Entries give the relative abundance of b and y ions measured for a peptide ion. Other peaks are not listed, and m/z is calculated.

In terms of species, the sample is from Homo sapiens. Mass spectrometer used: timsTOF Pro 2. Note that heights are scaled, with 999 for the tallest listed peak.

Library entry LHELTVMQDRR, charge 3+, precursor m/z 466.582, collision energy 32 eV
251.150 440 b2
331.220 364 y2
380.193 377 b3
453.235 609 y7++
509.777 823 y8++
574.298 999 y9++
574.306 741 y4
612.314 113 b10++
705.346 402 y5
905.462 383 y7

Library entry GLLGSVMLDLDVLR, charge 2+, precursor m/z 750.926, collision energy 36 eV
502.298 272 y4
527.319 999 b6
615.382 239 y5
730.409 371 y6
843.493 429 y7
974.534 958 y8
1217.656 487 y11

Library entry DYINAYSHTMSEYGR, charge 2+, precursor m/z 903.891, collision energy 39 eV
392.182 999 b3
506.225 604 b4
524.246 758 y4
577.262 483 b5
611.278 362 y5
740.325 801 b6
742.319 856 y6
843.367 384 y7
964.416 274 b8
980.425 483 y8
1065.464 659 b9
1067.458 626 y9
1230.521 230 y10
1283.536 461 b11
1415.601 582 y12

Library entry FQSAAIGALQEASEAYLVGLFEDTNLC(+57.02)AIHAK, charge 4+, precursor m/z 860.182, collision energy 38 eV
276.134 555 b2
363.166 584 b3
468.293 414 y4
505.241 525 b5
514.271 999 y9++
618.325 437 b6
636.306 607 y11++
699.361 681 y6
709.840 437 y12++
746.383 674 b8
794.893 570 y14++
812.445 363 y7
844.427 444 y15++
859.467 296 b9
900.969 429 y16++
982.501 599 y17++
1018.020 584 y18++
1027.535 466 y9
1126.057 407 y20++
1142.562 81 y10
1161.575 525 y21++
1226.097 407 y22++
1271.605 170 y11
1346.668 540 y24++
1418.673 437 y12

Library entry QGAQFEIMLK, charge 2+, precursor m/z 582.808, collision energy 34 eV
260.197 999 y2
385.183 619 b4
391.237 951 y3
633.364 511 y5
780.432 547 y6
908.491 262 y7
979.528 404 y8
1036.550 262 y9

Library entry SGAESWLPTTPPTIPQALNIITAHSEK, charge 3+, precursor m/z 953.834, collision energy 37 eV
345.140 198 b4
432.173 301 b5
500.246 367 y4
506.775 281 y9++
563.317 384 y10++
571.283 277 y5
618.252 388 b6
672.331 371 y6
711.391 260 y13++
731.336 764 b7
767.933 140 y14++
785.415 264 y7
898.499 244 y8
915.510 454 y17++
966.033 272 y18++
1012.542 37 y9
1030.484 239 b10
1065.084 999 y20++
1121.626 537 y21++
1214.665 223 y22++
1258.181 508 y23++
1324.722 83 y12
1325.637 169 b13
1421.775 198 y13

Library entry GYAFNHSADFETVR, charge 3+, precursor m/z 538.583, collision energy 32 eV
221.092 250 b2
292.129 254 b3
375.235 736 y3
504.278 379 y4
531.254 324 y9++
588.276 347 y10++
651.346 925 y5
661.810 125 y11++
690.299 375 b6
697.328 550 y12++
766.373 768 y6
777.331 171 b7
837.410 999 y7
924.442 920 y8
963.396 407 b9
1061.501 97 y9
1175.544 46 y10

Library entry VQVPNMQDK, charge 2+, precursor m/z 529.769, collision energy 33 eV
228.134 666 b2
262.140 259 y2
327.203 444 b3
390.198 647 y3
521.239 999 y4
538.298 490 b5
635.282 546 y5
732.334 574 y6
831.403 342 y7
959.461 453 y8

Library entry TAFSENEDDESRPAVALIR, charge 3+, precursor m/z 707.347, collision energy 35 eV
288.203 578 y2
320.160 495 b3
448.295 476 y8++
556.333 282 y10++
571.393 97 y5
613.846 273 y11++
642.430 176 y6
671.360 347 y12++
735.881 139 y13++
739.482 402 y7
779.321 88 b7
792.902 490 y14++
857.424 393 y15++
900.940 999 y16++
974.474 856 y17++
1009.993 328 y18++

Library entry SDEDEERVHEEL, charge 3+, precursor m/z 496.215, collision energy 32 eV
520.754 542 y8++
527.246 999 y4
578.267 638 y9++
782.416 670 y6
861.322 202 b7
1040.501 744 y8
1155.528 850 y9

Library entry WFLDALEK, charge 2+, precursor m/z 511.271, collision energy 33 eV
389.239 644 y3
460.277 255 y4
575.304 222 y5
688.388 666 y6
835.456 999 y7

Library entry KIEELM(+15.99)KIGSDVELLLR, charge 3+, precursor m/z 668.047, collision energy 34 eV
514.371 267 y4
557.827 373 y10++
621.874 433 y11++
695.392 815 y12++
751.934 999 y13++
816.455 239 y14++
1114.647 226 y10
1242.742 152 y11

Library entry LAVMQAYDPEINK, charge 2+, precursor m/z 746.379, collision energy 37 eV
261.156 390 y2
374.240 999 y3
600.335 634 y5
614.333 840 b6
715.362 621 y6
878.425 414 y7
949.463 695 y8
1077.521 366 y9
1208.562 792 y10
1307.630 853 y11